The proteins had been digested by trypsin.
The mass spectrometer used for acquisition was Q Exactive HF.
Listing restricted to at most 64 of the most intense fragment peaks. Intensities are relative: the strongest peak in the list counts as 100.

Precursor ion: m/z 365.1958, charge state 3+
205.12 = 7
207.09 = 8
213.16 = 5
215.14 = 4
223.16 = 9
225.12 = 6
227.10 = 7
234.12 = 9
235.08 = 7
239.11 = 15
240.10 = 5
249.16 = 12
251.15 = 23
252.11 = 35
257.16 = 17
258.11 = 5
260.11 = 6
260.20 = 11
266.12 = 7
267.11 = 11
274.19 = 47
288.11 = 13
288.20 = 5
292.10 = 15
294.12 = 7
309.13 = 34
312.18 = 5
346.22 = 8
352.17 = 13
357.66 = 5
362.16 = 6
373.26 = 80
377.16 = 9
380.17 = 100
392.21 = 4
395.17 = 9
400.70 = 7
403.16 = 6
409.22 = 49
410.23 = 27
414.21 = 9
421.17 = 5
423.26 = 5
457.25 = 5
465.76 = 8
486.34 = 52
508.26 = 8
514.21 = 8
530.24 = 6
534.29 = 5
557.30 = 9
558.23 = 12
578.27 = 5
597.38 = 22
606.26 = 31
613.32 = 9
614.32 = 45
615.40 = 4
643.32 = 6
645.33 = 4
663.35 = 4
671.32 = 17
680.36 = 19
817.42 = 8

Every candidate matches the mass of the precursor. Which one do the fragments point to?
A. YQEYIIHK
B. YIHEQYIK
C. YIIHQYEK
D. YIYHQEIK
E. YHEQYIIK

Result: B, YIHEQYIK. Matched fragment ions of the b and y series: 2 for A, 8 for B, 3 for C, 4 for D and 3 for E.

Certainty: near certain, 99%
Peak annotations:
249.16  a2
260.20  y2
400.70  y6-NH3(2+)
409.22  y6(2+)
414.21  b3
423.26  y3
457.25  y7-NH3(2+)
465.76  y7(2+)
534.29  y4-NH3
643.32  a5
671.32  b5
680.36  y5
817.42  y6